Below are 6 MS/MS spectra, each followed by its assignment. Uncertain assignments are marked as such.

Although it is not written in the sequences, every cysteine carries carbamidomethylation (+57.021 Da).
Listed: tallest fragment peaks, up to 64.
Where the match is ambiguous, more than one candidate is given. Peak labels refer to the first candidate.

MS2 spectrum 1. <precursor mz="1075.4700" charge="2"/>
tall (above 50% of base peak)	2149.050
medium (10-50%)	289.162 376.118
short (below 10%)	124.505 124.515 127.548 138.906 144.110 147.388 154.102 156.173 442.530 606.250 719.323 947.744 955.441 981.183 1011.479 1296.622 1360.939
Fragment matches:
* 289.162 = y2 +NR
* 606.250 = y5 +SDD
* 719.323 = y6 +I
* 955.441 = y8 +HV
* 1296.622 = y11 +FGH
* 376.118 = b3 +MED
Leading candidate: MEDLTMMFGHHVISDDNR isolated at M+2
Estimated confidence: 0.90

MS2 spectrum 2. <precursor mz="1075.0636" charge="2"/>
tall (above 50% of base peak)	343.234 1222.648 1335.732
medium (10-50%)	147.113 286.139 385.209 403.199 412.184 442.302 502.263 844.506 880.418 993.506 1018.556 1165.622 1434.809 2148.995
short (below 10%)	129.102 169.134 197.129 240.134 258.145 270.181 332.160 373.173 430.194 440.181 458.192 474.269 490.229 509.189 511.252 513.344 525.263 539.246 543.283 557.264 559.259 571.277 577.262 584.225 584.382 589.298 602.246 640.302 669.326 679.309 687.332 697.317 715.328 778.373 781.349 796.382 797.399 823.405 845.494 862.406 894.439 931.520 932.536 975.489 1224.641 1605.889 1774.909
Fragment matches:
* 147.113 = y1 +K
* 343.234 = y3 +PV
* 442.302 = y4 +V
* 513.344 = y5 +A
* 584.382 = y6 +A
* 844.506 = y8 +PY
* 931.520 = y9 +S
* 1018.556 = y10 +S
* 1165.622 = y11 +F
* 1222.648 = y12 +G
* 1335.732 = y13 +L
* 1434.809 = y14 +V
* 258.145 = b3 +GSL
* 430.194 = b5 +GD
* 602.246 = b7 +N[Deamidated]G
* 715.328 = b8 +L
* 129.102 = y1-H2O
* 240.134 = b3-H2O
* 412.184 = b5-H2O
* 584.225 = b7-H2O
* 697.317 = b8-H2O
* 796.382 = b9-H2O
* 687.332 = a8
* 169.134 = int(VP-CO)
* 197.129 = int(VP)
* 270.181 = int(GLV)
* 286.139 = int(LGD)
* 332.160 = int(PYA)
* 373.173 = int(SLGD)
* 385.209 = int(N[Deamidated]GLV)
* 403.199 = int(PYAA)
* 502.263 = int(PYAAV)
Leading candidate: GSLGDN[Deamidated]GLVLGFSSPYAAVPVK
Estimated confidence: 0.90

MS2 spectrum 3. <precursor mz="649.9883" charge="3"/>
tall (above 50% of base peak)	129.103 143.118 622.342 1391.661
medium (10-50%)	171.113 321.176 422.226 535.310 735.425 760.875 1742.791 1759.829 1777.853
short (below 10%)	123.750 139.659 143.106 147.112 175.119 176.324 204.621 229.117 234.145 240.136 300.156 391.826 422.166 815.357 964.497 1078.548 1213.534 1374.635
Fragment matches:
* 147.112 = y1 +K
* 234.145 = y2 +S
* 321.176 = y3 +S
* 422.226 = y4 +T
* 535.310 = y5 +I
* 622.342 = y6 +S
* 735.425 = y7 +L
* 964.497 = y9 +NN[Deamidated]
* 1078.548 = y10 +N
* 1391.661 = y13 +PSE
* 1777.853 = y16 +EEK
* 171.113 = b2 +AV
* 300.156 = b3 +E
* 1213.534 = b11
* 129.103 = y1-H2O
* 1374.635 = y13-NH3
* 1759.829 = y16-H2O
* 143.118 = a2
* 229.117 = int(VE)
Leading candidate: AVEEKPSENNN[Deamidated]LSITSSK
Estimated confidence: 0.60
Other possibilities: AVEEKPSENN[Deamidated]NLSITSSK (0.30)

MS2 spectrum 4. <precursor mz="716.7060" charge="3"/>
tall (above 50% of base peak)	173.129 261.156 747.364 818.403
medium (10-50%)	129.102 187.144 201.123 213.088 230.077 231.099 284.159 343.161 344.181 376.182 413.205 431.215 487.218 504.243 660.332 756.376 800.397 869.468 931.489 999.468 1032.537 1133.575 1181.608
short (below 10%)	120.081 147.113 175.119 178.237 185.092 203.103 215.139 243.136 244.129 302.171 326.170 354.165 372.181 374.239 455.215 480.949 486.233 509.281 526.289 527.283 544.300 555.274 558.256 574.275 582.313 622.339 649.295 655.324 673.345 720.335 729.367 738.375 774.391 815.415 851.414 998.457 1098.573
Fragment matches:
* 147.113 = y1 +K
* 261.156 = y2 +N
* 376.182 = y3 +N[Deamidated]
* 504.243 = y4 +Q
* 660.332 = y6 +GV
* 747.364 = y7 +S
* 818.403 = y8 +A
* 931.489 = y9 +I
* 1032.537 = y10 +T
* 1133.575 = y11 +T
* 201.123 = b2 +SL
* 302.171 = b3 +T
* 431.215 = b4 +E
* 544.300 = b5 +L
* 673.345 = b6 +E
* 774.391 = b7 +T
* 129.102 = y1-H2O
* 244.129 = y2-NH3
* 486.233 = y4-H2O
* 487.218 = y4-NH3
* 800.397 = y8-H2O
* 284.159 = b3-H2O
* 413.205 = b4-H2O
* 526.289 = b5-H2O
* 655.324 = b6-H2O
* 756.376 = b7-H2O
* 869.468 = b8-H2O
* 1098.573 = b10-H2O
* 173.129 = a2
* 185.092 = int(TT-H2O)
* 187.144 = int(LT-CO)
* 203.103 = int(TT)
* 213.088 = int(TE-H2O)
* 215.139 = int(LT)
* 230.077 = int(N[Deamidated]N)
* 231.099 = int(TE)
* 243.136 = int(EL)
* 326.170 = int(LTE-H2O)
* 343.161 = int(VQN[Deamidated])
* 344.181 = int(LTE)
Leading candidate: SLTELETLQTTIASGVQN[Deamidated]NK
Estimated confidence: 0.95

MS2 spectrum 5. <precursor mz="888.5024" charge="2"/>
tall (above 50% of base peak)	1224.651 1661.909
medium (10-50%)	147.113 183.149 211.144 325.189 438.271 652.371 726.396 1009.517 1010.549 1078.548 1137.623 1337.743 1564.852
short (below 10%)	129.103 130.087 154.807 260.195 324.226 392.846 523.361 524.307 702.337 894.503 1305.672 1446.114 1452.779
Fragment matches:
* 147.113 = y1 +K
* 260.195 = y2 +I
* 524.307 = y4 +TY
* 652.371 = y5 +Q
* 894.503 = y7 +EI
* 1009.517 = y8 +D
* 1137.623 = y9 +K
* 1224.651 = y10 +S
* 1337.743 = y11 +L
* 726.396 = y12(2+) +N
* 1564.852 = y13 +I
* 1661.909 = y14 +P
* 211.144 = b2 +IP
* 324.226 = b3 +I
* 438.271 = b4 +N
* 1010.549 = b9
* 129.103 = y1-H2O
* 130.087 = y1-NH3
* 183.149 = a2
* 325.189 = int(PIN)
Leading candidate: IPINLSKDEIQTYIK isolated at M+1
Estimated confidence: 0.99

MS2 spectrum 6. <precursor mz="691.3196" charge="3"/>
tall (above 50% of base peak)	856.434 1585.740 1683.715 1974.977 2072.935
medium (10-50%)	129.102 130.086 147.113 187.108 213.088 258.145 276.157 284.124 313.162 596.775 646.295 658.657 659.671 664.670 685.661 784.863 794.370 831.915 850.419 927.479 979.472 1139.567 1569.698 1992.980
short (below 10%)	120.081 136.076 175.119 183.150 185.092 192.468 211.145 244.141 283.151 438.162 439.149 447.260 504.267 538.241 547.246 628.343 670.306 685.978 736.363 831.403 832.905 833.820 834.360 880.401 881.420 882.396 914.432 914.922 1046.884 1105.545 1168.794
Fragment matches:
* 147.113 = y1 +K
* 276.157 = y2 +E
* 504.267 = y4 +DL
* 880.401 = y7 +FND
* 979.472 = y8 +V
* 831.403 = y14(2+)
* 914.922 = y15(2+) +S[Phospho]
* 244.141 = b2 +RS
* 547.246 = b9(2+)
* 596.775 = b10(2+) +V
* 670.306 = b11(2+) +F
* 1683.715 = b14 +NDD
* 129.102 = y1-H2O
* 130.086 = y1-NH3
* 258.145 = y2-H2O
* 313.162 = b3-H3PO4
* 538.241 = b9-H2O(2+)
* 1585.740 = b14-H3PO4
* 914.432 = b16-H3PO4(2+)
* 658.657 = precursor-H3PO4(3+)
* 447.260 = int(SIVF)
* 120.081 = imm(F)
Leading candidate: RSS[Phospho]PNRDSIVFNDDLEK
Estimated confidence: 0.95

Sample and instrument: The study's record names Spodoptera frugiperda and Trichoplusia ni. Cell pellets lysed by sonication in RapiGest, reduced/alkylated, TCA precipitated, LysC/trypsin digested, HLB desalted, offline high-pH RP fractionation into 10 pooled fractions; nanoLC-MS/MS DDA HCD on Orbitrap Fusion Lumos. Proteins were cut into peptides with trypsin. The software merged each recognised isotope cluster into one peak at charge 1.